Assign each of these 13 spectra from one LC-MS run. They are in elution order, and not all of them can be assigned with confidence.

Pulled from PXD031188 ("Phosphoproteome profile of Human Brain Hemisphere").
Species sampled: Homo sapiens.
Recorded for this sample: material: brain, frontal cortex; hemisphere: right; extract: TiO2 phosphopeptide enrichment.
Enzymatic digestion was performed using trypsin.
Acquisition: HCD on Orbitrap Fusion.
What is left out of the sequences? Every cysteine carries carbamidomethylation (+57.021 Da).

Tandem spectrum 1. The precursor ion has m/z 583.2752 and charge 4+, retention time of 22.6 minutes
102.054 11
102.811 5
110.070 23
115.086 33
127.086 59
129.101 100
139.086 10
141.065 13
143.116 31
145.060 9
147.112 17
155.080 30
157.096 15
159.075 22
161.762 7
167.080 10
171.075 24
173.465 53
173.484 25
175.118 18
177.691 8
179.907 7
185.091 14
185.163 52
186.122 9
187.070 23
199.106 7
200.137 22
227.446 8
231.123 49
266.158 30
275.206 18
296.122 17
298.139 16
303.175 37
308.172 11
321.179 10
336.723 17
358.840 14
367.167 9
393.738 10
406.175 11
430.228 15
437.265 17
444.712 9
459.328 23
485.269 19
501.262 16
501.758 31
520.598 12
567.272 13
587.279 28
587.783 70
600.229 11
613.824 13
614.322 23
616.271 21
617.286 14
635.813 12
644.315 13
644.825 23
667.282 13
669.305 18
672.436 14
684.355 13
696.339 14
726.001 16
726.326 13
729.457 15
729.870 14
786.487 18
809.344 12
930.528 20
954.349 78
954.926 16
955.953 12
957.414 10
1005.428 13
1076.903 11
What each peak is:
129.101 y1-H2O
266.158 b2
459.328 y4
110.070 H immonium
616.271 b13-H3PO4++
930.528 y11
275.206 y2
786.487 y9
437.265 y10++
336.723 y7++
147.112 y1
729.457 y8
672.436 y7
684.355 y16-H3PO4++
1005.428 b11-H3PO4
809.344 b19-H3PO4++
102.054 E immonium
393.738 y9++
367.167 b8-NH3++
What it could be:
1. KHPGGGESDAS(+79.97)PEAGSGGGGVALKK, 85%
2. KHPGGGES(+79.97)DASPEAGSGGGGVALKK, 10%
The peaks do not settle the modification site.
Mods: phosphorylation on S11
Matched intensity: 25%
Backbone bonds with an ion: 9 of 24
Stretches of unproven order: K1-H2, P3-A14, G19-V21, A22-L23

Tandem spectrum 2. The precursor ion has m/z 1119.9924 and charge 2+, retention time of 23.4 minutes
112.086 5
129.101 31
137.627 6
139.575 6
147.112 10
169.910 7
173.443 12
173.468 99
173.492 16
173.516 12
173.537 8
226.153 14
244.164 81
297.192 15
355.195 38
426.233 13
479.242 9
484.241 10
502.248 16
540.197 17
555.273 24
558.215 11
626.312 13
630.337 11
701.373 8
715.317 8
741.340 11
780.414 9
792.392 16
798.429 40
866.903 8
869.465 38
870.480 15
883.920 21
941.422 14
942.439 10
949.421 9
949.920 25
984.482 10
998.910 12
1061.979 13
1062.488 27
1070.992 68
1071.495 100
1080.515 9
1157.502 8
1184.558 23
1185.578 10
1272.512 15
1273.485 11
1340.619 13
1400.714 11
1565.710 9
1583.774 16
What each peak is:
1071.495 precursor-H3PO4++ isotope
244.164 y2
1070.992 precursor-H3PO4++
798.429 y7
869.465 y8
355.195 y3-H2O
129.101 y1-H2O
555.273 int(PAKEE)
1184.558 y11
883.920 y17-H3PO4++
502.248 y4
1583.774 y15
792.392 y15++
297.192 int(PAK)
1272.512 b13-H3PO4
226.153 y2-H2O
941.422 y18-H3PO4++
426.233 int(PAKE)
630.337 y5
558.215 b6-H3PO4
984.482 y9
147.112 y1
484.241 y4-H2O
949.421 b19-H3PO4++
780.414 y7-H2O
1157.502 b12-H3PO4
701.373 y6
What it could be:
1. ASTDNS(+79.97)PSSKAEDAPAKEEPK, 95%
Mods: phosphorylation on S6
Matched intensity: 63%
Backbone bonds with an ion: 10 of 20
Stretches of unproven order: A1-S6, P7-K10, A11-E12

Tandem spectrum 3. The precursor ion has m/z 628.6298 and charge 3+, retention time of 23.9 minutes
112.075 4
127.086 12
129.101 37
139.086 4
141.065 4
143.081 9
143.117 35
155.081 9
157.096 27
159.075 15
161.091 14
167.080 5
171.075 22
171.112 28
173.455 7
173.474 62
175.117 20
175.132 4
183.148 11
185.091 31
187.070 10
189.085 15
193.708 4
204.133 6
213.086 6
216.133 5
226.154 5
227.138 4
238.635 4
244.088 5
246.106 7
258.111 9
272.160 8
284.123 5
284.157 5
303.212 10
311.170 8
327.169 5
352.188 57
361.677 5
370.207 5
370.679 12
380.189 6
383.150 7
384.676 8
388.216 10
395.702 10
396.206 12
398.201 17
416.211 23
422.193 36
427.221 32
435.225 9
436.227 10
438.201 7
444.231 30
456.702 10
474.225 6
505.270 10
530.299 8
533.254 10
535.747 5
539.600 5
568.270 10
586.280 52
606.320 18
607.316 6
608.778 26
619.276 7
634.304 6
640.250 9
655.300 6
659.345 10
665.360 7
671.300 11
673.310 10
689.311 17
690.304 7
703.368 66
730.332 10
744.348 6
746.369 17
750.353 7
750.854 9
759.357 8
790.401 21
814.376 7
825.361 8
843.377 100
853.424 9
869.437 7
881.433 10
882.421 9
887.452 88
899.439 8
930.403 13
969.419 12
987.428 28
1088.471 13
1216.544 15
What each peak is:
887.452 y8
703.368 y6
352.188 y6++
129.101 y1-H2O
444.231 y8++
171.075 b2-H2O
790.401 y7
606.320 y5
689.311 b7-H3PO4
189.085 b2
161.091 a2
395.702 y7++
303.212 y2
505.270 y4
533.254 b5
435.225 y8-H2O++
899.439 b9-H3PO4
869.437 y8-H2O
690.304 b13++
What it could be:
1. TSSKESS(+79.97)PIPSPTSDRK, 75%
2. TSSKES(+79.97)SPIPSPTSDRK, 20%
The peaks do not settle the modification site.

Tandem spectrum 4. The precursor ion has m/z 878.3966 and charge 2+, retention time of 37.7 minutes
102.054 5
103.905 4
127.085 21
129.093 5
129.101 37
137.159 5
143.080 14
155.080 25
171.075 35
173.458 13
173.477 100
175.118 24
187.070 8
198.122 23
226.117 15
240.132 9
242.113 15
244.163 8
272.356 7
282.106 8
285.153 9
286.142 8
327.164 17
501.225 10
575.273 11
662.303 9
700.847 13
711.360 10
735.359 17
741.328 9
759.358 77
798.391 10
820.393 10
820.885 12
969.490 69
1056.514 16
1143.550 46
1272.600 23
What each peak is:
759.358 y7
969.490 y9
1143.550 y11
171.075 b2-H2O
175.118 y1
1272.600 y12
735.359 y14-H3PO4++
1056.514 y10
700.847 y13++
575.273 y5
662.303 y6
102.054 E immonium
What it could be:
1. TSS(+79.97)KESSPIPSPTSDR, 80%
2. TS(+79.97)SKESSPIPSPTSDR, 10%
3. T(+79.97)SSKESSPIPSPTSDR, 5%
The peaks do not settle the modification site.

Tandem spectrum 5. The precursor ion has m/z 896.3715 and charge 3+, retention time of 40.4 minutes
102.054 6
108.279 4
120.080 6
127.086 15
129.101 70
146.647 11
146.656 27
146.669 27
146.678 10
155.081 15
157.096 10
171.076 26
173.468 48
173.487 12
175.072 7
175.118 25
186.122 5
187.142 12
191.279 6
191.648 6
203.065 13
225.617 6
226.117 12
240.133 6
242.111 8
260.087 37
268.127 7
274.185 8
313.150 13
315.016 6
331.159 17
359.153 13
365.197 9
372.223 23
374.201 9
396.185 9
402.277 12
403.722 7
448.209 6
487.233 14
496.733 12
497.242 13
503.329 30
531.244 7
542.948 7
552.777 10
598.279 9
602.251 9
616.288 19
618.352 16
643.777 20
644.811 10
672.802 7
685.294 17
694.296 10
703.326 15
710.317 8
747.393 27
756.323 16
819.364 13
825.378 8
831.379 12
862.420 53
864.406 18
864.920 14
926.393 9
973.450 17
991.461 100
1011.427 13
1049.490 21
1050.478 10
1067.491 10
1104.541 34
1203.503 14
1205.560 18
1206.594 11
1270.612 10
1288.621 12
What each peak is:
991.461 y8
129.101 int(GV-CO)
862.420 y7
260.087 b3
1104.541 y9
503.329 y4
747.393 y6
175.118 y1
616.288 b6
685.294 y11-NH3++
973.450 y8-H2O
331.159 a4
618.352 y5
703.326 b7
487.233 y8-H2O++
1203.503 b12-H3PO4
359.153 b4
203.065 b2
1288.621 y11-H3PO4
402.277 y3
552.777 y9++
157.096 int(GV)
644.811 y11-H3PO4++
365.197 y6-H2O++
602.251 b12-H3PO4++
598.279 b6-H2O
374.201 y6++
274.185 y2
175.072 a2
102.054 E immonium
What it could be:
1. SDGVKESSES(+79.97)TNTT(+79.97)IEDEDTKVR, 25%
2. SDGVKESSES(+79.97)TNT(+79.97)TIEDEDTKVR, 20%
3. SDGVKESS(+79.97)ESTNTT(+79.97)IEDEDTKVR, 15%
4. SDGVKESS(+79.97)ESTNT(+79.97)TIEDEDTKVR, 10%
The peaks do not settle the modification site.

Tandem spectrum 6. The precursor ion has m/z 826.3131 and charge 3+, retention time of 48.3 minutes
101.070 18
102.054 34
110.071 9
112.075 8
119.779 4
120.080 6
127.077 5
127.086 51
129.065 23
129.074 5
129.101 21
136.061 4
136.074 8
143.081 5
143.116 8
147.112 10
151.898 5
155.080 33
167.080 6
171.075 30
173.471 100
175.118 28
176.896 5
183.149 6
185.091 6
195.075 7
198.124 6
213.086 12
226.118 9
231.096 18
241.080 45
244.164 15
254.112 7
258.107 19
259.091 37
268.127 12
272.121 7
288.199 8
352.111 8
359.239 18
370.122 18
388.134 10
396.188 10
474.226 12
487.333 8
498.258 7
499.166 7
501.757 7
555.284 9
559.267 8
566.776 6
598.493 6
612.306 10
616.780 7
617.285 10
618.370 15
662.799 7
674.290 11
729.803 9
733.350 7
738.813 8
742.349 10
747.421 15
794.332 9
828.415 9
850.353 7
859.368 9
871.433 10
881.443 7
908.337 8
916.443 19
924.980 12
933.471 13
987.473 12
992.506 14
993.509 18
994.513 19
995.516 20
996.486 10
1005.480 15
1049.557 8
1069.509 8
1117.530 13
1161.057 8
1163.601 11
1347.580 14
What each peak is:
102.054 E immonium
175.118 y1
129.065 b2
258.107 b3
916.443 y8-NH3
101.070 a2
370.122 int(EEE-H2O)
359.239 y3
618.370 y5
747.421 y6
1347.580 y12-H3PO4
933.471 y8
1117.530 y10-H3PO4
674.290 y12-H3PO4++
617.285 y11-H3PO4++ isotope
388.134 int(EEE)
487.333 y4
908.337 y15-NH3++
559.267 y10-H3PO4++
288.199 y2
738.813 y13-H3PO4++
616.780 y11-H3PO4++
501.757 y9-H3PO4++
What it could be:
1. GAEEEEEEEDDDS(+79.97)GEEMKALR, 99%
Mods: phosphorylation on S13
Matched intensity: 29%
Backbone bonds with an ion: 9 of 20
Stretches of unproven order: G1-A2, E4-S13, G14-E15

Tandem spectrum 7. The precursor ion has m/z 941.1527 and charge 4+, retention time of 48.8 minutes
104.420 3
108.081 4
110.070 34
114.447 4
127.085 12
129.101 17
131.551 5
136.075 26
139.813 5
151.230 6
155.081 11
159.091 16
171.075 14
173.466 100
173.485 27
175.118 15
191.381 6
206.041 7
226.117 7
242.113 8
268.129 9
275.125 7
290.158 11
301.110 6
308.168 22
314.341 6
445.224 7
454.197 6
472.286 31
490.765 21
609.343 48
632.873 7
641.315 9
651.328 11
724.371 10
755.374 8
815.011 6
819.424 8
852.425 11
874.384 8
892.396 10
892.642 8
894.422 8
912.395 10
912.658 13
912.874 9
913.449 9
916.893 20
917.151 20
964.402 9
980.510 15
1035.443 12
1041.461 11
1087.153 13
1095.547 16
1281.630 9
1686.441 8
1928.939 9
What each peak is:
609.343 y5
110.070 H immonium
472.286 y4
136.075 Y immonium
308.168 b3
490.765 y8++
1095.547 y9
159.091 W immonium
980.510 y8
175.118 y1
852.425 y7
290.158 b3-H2O
724.371 y6
912.874 y30++++
1281.630 y10
641.315 y10++
445.224 b4
What it could be:
1. IGHHSTS(+79.97)DDSSAYRS(+79.97)VDEVNYWDKQDHPISR, 5%
2. IGHHSTS(+79.97)DDSS(+79.97)AYRSVDEVNYWDKQDHPISR, 5%
3. IGHHSTS(+79.97)DDS(+79.97)SAYRSVDEVNYWDKQDHPISR, 5%
4. IGHHS(+79.97)TS(+79.97)DDSSAYRSVDEVNYWDKQDHPISR, 5%
The peaks do not settle the modification site.

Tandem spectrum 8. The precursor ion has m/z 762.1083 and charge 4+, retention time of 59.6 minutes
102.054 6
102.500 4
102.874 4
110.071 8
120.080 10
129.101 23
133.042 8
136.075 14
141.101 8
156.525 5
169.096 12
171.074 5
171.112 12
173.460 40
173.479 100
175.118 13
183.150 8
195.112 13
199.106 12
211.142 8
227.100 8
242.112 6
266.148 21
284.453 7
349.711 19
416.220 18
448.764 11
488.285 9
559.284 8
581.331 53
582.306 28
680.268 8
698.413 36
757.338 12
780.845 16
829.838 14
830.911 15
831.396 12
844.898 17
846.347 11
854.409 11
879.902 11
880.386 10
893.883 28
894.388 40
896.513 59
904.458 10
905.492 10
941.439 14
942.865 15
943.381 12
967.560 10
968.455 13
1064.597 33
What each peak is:
896.513 y8
581.331 y11++
894.388 b17-H3PO4++ isotope
698.413 y6
1064.597 y10
893.883 b17-H3PO4++
582.306 b6-H3PO4
266.148 int(PPA)
349.711 y6++
416.220 b4
780.845 b15-H3PO4++
942.865 b17++
829.838 b15++
175.118 y1
195.112 int(PP)
943.381 b9-H3PO4
169.096 int(PA)
199.106 int(PT)
171.112 int(PT-CO)
448.764 y8++
846.347 b8-H3PO4
967.560 y9
488.285 y4
183.150 int(PL-CO)
141.101 int(PA-CO)
227.100 int(PE)
211.142 int(PL)
680.268 b6
102.054 E immonium
242.112 b3-H2O
What it could be:
1. SATRPS(+79.97)PS(+79.97)PERSSTGPEPPAPTPLLAER, 70%
2. SATRPS(+79.97)PSPERSS(+79.97)TGPEPPAPTPLLAER, 10%
3. SATRPS(+79.97)PSPERS(+79.97)STGPEPPAPTPLLAER, 5%
The peaks do not settle the modification site.

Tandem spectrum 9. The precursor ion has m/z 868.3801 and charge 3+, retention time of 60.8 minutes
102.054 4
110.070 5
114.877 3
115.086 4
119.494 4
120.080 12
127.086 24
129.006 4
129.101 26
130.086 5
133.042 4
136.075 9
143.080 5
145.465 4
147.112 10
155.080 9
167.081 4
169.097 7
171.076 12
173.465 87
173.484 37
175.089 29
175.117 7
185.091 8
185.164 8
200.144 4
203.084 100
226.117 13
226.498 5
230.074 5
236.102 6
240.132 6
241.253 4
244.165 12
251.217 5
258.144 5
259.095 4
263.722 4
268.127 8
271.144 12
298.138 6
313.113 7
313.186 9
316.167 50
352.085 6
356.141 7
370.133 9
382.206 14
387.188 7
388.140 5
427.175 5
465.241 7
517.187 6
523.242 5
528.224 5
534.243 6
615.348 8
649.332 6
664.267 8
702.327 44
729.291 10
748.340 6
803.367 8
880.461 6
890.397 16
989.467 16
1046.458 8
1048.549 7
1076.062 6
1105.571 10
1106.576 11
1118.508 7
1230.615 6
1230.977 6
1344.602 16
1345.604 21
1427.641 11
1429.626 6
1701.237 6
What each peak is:
203.084 b2
316.167 b3
702.327 y6
175.089 a2
129.101 y1-H2O
1345.604 y12 isotope
890.397 y8
1344.602 y12
989.467 y9
1427.641 y13-H3PO4
147.112 y1
313.186 int(PSK)
803.367 y7
664.267 int(PSS(+79.97)PSK)
356.141 int(PEE)
387.188 y3-H2O
1118.508 y10
352.085 int(PSS(+79.97))
534.243 y4
298.138 int(PAE)
258.144 y2-H2O
427.175 int(PAEE)
130.086 y1-NH3
102.054 E immonium
What it could be:
1. AMIVPSS(+79.97)PSKT(+79.97)PEEVSTPAEEEK, 40%
2. AMIVPS(+79.97)SPSKT(+79.97)PEEVSTPAEEEK, 20%
3. AMIVPS(+79.97)S(+79.97)PSKTPEEVSTPAEEEK, 15%
4. AMIVPSSPS(+79.97)KT(+79.97)PEEVSTPAEEEK, 10%
The peaks do not settle the modification site.

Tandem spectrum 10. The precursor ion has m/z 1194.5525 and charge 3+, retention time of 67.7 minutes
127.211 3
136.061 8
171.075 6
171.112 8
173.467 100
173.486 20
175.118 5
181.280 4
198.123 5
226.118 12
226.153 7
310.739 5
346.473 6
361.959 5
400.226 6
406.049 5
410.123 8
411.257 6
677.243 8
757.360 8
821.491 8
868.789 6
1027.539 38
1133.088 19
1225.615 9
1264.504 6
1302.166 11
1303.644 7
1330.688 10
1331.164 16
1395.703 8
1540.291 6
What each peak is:
1027.539 y18++
1133.088 y20++
1302.166 y24++
1330.688 y25++
821.491 y7
410.123 b4-H3PO4
400.226 y3
175.118 y1
What it could be:
1. (-17.03)-QNS(+79.97)DPTSEGPGPSPNPPAWVRPDNEAPPKVPQR, 50%
2. (-17.03)-QNSDPTS(+79.97)EGPGPSPNPPAWVRPDNEAPPKVPQR, 25%
3. (-17.03)-QNSDPT(+79.97)SEGPGPSPNPPAWVRPDNEAPPKVPQR, 15%
The peaks do not settle the modification site.

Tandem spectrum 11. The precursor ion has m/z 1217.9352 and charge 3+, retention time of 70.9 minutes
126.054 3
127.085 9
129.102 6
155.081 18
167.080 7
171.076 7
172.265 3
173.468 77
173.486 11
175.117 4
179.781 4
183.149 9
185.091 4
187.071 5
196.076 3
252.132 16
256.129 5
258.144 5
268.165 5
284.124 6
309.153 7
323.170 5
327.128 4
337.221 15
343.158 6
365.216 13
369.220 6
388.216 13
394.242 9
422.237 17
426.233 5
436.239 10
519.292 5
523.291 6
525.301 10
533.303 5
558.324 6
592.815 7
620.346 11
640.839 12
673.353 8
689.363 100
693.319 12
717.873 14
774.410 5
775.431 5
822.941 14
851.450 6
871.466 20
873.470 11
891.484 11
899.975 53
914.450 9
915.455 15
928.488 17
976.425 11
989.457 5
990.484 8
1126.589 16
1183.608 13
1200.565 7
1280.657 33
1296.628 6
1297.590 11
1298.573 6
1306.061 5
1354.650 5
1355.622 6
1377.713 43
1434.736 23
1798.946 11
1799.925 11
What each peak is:
689.363 y15++
899.975 y20++
1377.713 y15
1280.657 y14
1434.736 y16
871.466 y9
155.081 int(PG)
928.488 y10
422.237 int(PGPLG)
1126.589 y12
252.132 int(PGP)
822.941 y18++
717.873 y16++
1183.608 y13
365.216 int(PGPL)
640.839 y14++
1297.590 b12-H2O
620.346 y6
891.484 b9-H3PO4
1798.946 y20
525.301 b5-H3PO4
436.239 y9++
127.085 int(PG-CO)
309.153 int(GPPG)
167.080 int(SP-H2O)
523.291 y5
851.450 y19++
369.220 y3
1298.573 b12-NH3
989.457 b9
774.410 y17++
323.170 int(PAPG)
268.165 int(GPL)
258.144 b2
533.303 int(PAPGPL)
187.071 int(AD)
327.128 int(PDN)
175.117 y1
185.091 int(SP)
What it could be:
1. EKVVS(+79.97)PPATPDNPADSPAPGPLGPPGPTGPPGPPGPPR, 85%
2. EKVVSPPAT(+79.97)PDNPADSPAPGPLGPPGPTGPPGPPGPPR, 5%
The peaks do not settle the modification site.
Mods: phosphorylation on S5
Matched intensity: 64%
Backbone bonds with an ion: 17 of 37
Stretches of unproven order: E1-K2, V3-T9, P10-A18, P27-T28, P30-G32, P34-G35

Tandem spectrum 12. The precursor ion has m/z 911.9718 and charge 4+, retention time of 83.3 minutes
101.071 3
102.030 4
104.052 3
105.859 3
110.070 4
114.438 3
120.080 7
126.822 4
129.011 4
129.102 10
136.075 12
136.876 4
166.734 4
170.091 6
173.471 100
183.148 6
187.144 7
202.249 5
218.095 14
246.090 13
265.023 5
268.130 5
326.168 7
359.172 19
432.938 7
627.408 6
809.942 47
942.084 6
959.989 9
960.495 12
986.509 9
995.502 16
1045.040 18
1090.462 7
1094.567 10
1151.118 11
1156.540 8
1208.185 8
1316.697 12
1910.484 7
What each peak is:
809.942 y14++
359.172 b3
1045.040 y19++
995.502 y18++
218.095 a2
246.090 b2
960.495 y17++ isotope
1151.118 y21++
1094.567 y20++
959.989 y17++
986.509 y18-H2O++
326.168 int(PLD)
110.070 H immonium
101.071 Q immonium
104.052 M immonium
What it could be:
1. NMITGTAPLDGCILVVAANDGPMPQTREHLLLAR, 60%

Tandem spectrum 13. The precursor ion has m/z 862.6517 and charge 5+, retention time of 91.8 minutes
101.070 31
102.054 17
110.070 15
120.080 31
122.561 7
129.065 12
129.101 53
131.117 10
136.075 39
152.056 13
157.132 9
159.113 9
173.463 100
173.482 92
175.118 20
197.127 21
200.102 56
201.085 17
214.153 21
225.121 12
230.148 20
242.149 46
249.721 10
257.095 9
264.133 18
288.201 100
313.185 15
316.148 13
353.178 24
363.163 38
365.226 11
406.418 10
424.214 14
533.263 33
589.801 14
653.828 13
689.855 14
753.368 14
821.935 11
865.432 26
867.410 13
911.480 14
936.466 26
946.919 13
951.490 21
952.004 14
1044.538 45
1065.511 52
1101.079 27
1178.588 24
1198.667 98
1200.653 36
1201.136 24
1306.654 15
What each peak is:
288.201 y2
1198.667 y11
200.102 int(QA)
1065.511 b9
242.149 int(LQ)
1044.538 y19++
136.075 Y immonium
363.163 int(QYA)
1200.653 y22++
533.263 b9++
101.070 Q immonium
1101.079 y20++
936.466 b8
865.432 b7
1178.588 b10
951.490 y17++
214.153 int(LQ-CO)
175.118 y1
230.148 int(TK)
102.054 E immonium
201.085 int(AE)
313.185 int(LQA)
1306.654 b11
110.070 H immonium
753.368 b13++
424.214 b7-H2O++
589.801 b10++
653.828 b11++
316.148 int(SVE)
365.226 b3
What it could be:
1. KVHEEEIAELQAQIQYAQISVEMDVTKPDLSAALKDIR, 90%
Mods: none
Matched intensity: 63%
Backbone bonds with an ion: 14 of 37
Stretches of unproven order: K1-H3, E4-I7, A12-Q13, I14-Y16, A17-Q18, S20-V21, E22-K27, P28-D36